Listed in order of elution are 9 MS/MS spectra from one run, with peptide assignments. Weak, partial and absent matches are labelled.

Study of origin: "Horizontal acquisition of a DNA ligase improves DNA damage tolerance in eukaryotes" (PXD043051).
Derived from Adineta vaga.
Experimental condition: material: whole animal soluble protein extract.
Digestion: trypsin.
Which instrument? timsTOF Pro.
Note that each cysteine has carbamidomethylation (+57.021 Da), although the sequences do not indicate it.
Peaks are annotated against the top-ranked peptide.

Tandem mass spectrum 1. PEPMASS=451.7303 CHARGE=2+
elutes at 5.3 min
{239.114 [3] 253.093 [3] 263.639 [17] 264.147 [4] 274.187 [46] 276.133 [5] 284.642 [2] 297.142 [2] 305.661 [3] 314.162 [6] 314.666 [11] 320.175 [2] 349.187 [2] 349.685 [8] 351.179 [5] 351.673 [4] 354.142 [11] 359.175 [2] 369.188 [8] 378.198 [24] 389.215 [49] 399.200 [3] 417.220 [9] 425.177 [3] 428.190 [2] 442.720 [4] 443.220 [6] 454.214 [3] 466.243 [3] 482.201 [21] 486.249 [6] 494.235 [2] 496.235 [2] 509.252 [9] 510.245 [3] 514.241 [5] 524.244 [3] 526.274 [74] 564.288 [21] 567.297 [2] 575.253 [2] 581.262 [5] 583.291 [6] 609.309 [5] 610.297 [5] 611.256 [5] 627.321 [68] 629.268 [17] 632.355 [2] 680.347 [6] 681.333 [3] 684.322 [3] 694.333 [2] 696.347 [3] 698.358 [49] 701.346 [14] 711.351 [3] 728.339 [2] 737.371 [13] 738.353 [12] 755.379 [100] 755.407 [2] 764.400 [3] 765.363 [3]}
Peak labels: y_2 = 274.187, y_3 = 389.215, y_4 = 526.274, y_4(2+) = 263.639, y_5 = 627.321, y_5(2+) = 314.162, y_6 = 698.358, y_6(2+) = 349.685, y_7 = 755.379, y_7(2+) = 378.198, b_3 = 276.133, b_5 = 514.241, b_6 = 629.268, b_7 = 728.339, y_4-NH3 = 509.252, y_5-H2O = 609.309, y_5-NH3 = 610.297, y_6-H2O = 680.347, y_6-NH3 = 681.333, y_7-H2O = 737.371, y_7-NH3 = 738.353, y_7-H2O(2+) = 369.188, b_4-H2O = 359.175, b_5-H2O = 496.235, b_6-H2O = 611.256, a_5 = 486.249, parent-H2O(2+) = 442.720, internal-TH = 239.114, internal-HD = 253.093, internal-THD = 354.142, internal-ATHD = 425.177
Sequences that fit: {"FGATHDVR": 0.99}
Mods: none; Calculated mass: 901.4406 Da

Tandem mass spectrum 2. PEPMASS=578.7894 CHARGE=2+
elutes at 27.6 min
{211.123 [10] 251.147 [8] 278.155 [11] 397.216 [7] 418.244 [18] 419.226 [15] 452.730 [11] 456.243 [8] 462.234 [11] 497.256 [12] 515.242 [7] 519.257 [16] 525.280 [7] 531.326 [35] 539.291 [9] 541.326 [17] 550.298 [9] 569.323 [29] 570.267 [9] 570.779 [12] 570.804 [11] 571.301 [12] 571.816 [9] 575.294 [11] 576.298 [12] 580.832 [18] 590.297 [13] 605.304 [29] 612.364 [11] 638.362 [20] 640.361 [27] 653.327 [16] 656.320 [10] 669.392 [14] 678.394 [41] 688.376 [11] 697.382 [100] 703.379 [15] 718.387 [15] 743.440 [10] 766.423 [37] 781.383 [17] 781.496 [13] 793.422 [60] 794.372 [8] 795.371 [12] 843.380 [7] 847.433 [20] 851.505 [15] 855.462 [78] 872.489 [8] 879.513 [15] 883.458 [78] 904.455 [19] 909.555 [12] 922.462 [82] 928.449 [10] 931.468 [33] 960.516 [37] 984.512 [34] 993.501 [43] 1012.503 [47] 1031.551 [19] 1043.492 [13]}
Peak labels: y_3 = 418.244, y_4 = 531.326, y_5 = 678.394, y_6 = 793.422, y_6(2+) = 397.216, y_7 = 922.462, y_7-H2O = 904.455, y_7-H2O(2+) = 452.730, parent-NH3(2+) = 570.267
Sequences that fit: {"FSEDFIDRK": 0.99}
Mods: none; Calculated mass: 1155.5560 Da

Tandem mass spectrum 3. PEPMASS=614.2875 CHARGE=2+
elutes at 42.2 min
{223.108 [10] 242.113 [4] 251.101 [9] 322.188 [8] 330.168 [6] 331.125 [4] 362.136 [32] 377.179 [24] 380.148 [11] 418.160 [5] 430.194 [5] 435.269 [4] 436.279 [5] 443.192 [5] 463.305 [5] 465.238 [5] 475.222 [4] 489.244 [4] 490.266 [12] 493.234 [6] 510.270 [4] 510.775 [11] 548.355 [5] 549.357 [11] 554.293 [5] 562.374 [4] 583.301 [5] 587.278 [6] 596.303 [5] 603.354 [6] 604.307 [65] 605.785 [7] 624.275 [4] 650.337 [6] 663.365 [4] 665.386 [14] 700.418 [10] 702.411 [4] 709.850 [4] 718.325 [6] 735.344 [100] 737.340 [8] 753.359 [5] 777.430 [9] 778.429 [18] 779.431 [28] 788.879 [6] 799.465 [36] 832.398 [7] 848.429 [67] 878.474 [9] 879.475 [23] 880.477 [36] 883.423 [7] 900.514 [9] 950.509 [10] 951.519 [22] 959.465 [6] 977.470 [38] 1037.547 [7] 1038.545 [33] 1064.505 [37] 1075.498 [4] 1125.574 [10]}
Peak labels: y_3 = 377.179, y_4 = 490.266, y_5 = 604.307, y_6 = 735.344, y_7 = 848.429, y_8 = 977.470, y_8(2+) = 489.244, y_9 = 1064.505, b_2 = 251.101, b_3 = 380.148, b_4 = 493.234, b_5 = 624.275, y_5-NH3 = 587.278, y_6-NH3 = 718.325, y_8-H2O = 959.465, b_3-H2O = 362.136, b_4-H2O = 475.222, a_2 = 223.108, a_4 = 465.238, parent-NH3(2+) = 605.785, internal-SEL = 330.168, internal-NLSD = 430.194
Sequences that fit: {"YSELMNLSDR": 0.99}
Mods: none; Calculated mass: 1226.5601 Da

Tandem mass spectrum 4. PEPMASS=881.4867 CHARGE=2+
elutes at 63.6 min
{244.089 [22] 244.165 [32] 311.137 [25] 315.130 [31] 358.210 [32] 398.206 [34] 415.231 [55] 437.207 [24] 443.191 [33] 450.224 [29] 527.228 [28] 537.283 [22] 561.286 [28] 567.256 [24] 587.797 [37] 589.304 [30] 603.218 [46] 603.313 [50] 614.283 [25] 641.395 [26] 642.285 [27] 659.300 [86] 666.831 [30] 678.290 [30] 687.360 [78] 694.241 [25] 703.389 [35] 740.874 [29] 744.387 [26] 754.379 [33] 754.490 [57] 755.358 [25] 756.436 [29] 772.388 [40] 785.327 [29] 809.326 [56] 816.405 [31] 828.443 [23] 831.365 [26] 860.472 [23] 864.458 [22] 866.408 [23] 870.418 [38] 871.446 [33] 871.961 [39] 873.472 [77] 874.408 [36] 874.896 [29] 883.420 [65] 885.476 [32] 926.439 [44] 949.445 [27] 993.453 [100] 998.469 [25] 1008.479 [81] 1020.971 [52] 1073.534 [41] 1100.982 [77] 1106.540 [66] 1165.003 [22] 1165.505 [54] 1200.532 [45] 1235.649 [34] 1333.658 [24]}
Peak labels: y_2 = 244.165, y_3 = 358.210, y_4 = 415.231, y_6 = 641.395, y_7 = 754.490, b_2 = 311.137, b_8 = 1008.479, b_9(2+) = 561.286, y_4-NH3 = 398.206
Sequences that fit: {"YFRPTEVDLLIGNPK": 0.90}
Mods: none; Calculated mass: 1760.9461 Da

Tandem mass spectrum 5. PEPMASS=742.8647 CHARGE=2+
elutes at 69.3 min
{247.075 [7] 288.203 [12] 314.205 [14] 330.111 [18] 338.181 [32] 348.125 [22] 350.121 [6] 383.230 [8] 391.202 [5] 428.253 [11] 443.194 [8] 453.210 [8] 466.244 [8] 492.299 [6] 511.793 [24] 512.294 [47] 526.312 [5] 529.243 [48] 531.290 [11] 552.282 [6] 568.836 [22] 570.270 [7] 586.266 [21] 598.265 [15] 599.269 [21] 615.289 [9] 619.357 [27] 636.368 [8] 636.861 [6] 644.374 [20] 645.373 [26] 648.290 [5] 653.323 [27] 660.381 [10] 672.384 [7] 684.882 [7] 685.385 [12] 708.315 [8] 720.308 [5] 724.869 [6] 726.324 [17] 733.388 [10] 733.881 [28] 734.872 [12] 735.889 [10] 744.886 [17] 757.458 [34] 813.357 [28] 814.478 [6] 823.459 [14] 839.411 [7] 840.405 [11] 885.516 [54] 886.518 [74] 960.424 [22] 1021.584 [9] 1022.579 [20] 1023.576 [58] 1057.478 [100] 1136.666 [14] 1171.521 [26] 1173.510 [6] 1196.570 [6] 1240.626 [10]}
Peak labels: y_2 = 338.181, y_3 = 453.210, y_4 = 552.282, y_5 = 653.323, y_6 = 813.357, y_7 = 960.424, y_8 = 1057.478, y_8(2+) = 529.243, y_9 = 1171.521, y_9(2+) = 586.266, b_3 = 314.205, b_4 = 428.253
Sequences that fit: {"SILNPFCTVDYR": 0.99}
Mods: only the fixed ones; Calculated mass: 1483.7129 Da
Likely also present: DMTIHQILNEIR (2+, m/z 741.89): b_2 = 247.075, y_2 = 288.203, b_3 = 348.125, y_4 = 531.290, b_5 = 598.265, y_5 = 644.374, b_6 = 726.324, y_6 = 757.458, b_7 = 839.411, y_7 = 885.516, y_8 = 1022.579

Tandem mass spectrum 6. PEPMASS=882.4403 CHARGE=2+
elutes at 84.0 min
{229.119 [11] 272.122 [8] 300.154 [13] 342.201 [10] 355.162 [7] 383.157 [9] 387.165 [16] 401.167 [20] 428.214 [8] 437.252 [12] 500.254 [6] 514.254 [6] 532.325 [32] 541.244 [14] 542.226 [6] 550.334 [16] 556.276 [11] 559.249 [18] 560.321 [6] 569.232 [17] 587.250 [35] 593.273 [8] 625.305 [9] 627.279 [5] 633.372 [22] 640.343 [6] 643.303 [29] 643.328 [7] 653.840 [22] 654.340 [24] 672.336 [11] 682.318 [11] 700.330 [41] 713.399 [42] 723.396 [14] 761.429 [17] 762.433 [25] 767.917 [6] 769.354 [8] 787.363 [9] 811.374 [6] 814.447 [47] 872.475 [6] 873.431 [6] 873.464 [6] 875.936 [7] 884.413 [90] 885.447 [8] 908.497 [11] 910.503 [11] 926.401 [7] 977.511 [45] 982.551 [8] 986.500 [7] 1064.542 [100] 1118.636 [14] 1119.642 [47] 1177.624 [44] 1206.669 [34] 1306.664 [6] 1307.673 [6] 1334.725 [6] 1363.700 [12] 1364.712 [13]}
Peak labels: y_3 = 437.252, y_4 = 550.334, y_5 = 713.399, y_6 = 814.447, y_7 = 977.511, y_8 = 1064.542, y_9 = 1177.624, y_10 = 1363.700, b_3 = 272.122, b_4 = 401.167, b_5 = 587.250, b_6 = 700.330, b_7 = 787.363, y_4-H2O = 532.325, b_4-H2O = 383.157, b_5-H2O = 569.232, b_6-H2O = 682.318, b_7-H2O = 769.354, a_5 = 559.249, a_6 = 672.336, parent-H2O(2+) = 873.431, internal-AEW = 387.165, internal-AEWL = 500.254, y_10+i = 1364.712
Sequences that fit: {"EAAEWLSYTYLYVR": 0.99}
Mods: none; Calculated mass: 1762.8566 Da

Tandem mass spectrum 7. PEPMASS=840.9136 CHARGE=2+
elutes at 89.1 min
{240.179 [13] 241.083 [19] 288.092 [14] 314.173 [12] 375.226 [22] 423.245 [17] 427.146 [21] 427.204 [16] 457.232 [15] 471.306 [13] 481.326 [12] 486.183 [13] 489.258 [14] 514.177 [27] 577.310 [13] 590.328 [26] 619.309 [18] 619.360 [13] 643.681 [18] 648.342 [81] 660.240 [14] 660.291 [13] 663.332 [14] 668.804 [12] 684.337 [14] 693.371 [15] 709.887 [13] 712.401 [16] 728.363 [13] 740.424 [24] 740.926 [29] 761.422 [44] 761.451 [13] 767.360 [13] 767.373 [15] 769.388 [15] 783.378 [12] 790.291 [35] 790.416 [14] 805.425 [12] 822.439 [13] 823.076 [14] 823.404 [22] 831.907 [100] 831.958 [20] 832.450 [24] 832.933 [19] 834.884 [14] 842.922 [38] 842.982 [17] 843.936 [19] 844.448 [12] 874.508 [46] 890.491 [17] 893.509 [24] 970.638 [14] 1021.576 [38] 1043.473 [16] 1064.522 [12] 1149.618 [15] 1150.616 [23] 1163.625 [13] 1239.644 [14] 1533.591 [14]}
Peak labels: y_3 = 375.226, y_5 = 648.342, y_6 = 761.422, y_7 = 874.508, y_8 = 1021.576, y_9 = 1150.616, b_6 = 660.240, b_2-NH3 = 241.083, b_4-NH3 = 427.146, b_5-NH3 = 514.177, b_7-NH3 = 790.291, parent-H2O(2+) = 831.907
Sequences that fit: {"QEDASEFLICLIDK": 0.90}
Mods: only the fixed ones; Calculated mass: 1679.8076 Da

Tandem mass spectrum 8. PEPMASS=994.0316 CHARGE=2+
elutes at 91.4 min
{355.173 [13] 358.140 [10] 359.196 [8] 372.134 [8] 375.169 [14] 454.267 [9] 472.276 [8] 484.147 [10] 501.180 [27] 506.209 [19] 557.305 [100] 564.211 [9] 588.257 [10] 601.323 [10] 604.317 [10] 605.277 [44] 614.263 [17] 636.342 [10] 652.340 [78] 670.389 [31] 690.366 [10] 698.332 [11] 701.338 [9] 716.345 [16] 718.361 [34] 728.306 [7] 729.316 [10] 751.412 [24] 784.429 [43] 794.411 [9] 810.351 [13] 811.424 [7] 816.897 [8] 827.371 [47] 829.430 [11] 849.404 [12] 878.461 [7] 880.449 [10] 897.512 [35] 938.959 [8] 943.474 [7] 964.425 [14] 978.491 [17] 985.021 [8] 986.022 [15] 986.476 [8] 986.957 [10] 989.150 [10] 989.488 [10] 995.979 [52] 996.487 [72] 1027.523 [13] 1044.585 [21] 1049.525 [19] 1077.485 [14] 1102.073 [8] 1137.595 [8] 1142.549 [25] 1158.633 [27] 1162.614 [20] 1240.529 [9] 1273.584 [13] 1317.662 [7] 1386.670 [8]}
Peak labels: y_5 = 557.305, y_6 = 670.389, y_7 = 784.429, y_8 = 897.512, y_9 = 1044.585, y_10 = 1158.633, b_4 = 359.196, b_5 = 472.276, b_6 = 601.323, b_7 = 716.345, b_8 = 829.430, b_9 = 943.474, b_12 = 1317.662, y_16-NH3(2+) = 878.461, b_5-H2O = 454.267, b_7-H2O = 698.332, b_8-H2O = 811.424, parent-H2O(2+) = 985.021
Sequences that fit: {"LTGSLEDLNFLNLPADVR": 0.99}
Mods: none; Calculated mass: 1986.0422 Da

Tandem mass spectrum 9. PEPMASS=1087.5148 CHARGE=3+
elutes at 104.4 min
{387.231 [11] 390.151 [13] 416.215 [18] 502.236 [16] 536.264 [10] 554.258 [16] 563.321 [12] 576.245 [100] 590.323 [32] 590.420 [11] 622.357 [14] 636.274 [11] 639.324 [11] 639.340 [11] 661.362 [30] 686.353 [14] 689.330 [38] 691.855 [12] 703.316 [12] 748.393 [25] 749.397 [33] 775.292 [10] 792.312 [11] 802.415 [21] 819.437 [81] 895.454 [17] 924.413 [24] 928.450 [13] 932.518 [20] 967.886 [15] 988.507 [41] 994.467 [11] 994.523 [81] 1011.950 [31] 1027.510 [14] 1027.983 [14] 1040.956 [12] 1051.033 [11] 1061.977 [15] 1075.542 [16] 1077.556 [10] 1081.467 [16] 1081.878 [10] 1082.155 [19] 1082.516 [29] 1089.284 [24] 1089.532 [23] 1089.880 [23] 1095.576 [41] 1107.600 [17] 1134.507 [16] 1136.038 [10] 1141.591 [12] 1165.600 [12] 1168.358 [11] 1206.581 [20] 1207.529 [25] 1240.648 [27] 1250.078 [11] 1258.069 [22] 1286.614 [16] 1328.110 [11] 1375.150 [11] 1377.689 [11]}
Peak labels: y_4 = 416.215, y_5 = 576.245, y_18(2+) = 928.450, y_20(2+) = 1027.983, b_7 = 792.312, b_7-NH3 = 775.292
Sequences that fit: {"NYDGDVQSDIVAQGYGSLGLM[+15.9949]SSVLVCPDGK": 0.60}
Likely also present: HDSSILDLVFIMDCTGSMGSYIASATNSIR (3+, m/z 1087.85): y_5 = 590.323, y_6 = 661.362, y_7 = 748.393, y_8 = 819.437, y_9 = 932.518, y_10 = 1095.576